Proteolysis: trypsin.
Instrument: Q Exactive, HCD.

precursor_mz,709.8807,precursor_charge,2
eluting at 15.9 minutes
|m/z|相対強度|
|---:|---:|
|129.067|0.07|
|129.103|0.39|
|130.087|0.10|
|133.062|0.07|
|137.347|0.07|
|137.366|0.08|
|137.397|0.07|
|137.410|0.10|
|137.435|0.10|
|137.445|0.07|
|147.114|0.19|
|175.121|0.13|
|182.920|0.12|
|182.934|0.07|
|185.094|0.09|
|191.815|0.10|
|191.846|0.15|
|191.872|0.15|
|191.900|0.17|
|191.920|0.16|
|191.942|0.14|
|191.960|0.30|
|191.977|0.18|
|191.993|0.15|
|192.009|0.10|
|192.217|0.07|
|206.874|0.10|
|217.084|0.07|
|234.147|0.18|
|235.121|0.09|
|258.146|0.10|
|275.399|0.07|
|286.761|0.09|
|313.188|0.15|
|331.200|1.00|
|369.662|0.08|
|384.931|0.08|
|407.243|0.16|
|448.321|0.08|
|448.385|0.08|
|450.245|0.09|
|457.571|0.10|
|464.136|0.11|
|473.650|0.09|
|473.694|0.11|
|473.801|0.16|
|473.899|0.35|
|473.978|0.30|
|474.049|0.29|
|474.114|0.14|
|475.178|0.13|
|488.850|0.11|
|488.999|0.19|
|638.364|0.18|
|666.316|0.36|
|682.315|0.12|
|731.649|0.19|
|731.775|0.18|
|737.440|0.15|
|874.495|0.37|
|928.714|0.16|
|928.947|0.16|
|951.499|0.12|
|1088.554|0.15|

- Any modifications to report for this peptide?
  Yes, report deamidation on N2.

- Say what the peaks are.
  y1 = 147.114 | y2 = 234.147 | y3 = 331.200 | y6 = 638.364 | y7 = 737.440 | y8 = 874.495 | b7 = 682.315 | b10 = 951.499 | b11 = 1088.554 | y1-H2O = 129.103 | y1-NH3 = 130.087 | y3-H2O = 313.188 | y4-H2O = 450.245 | int. HVGI = 407.243

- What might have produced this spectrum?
  - AN(deam)GTTVHVGIHPSK (95%)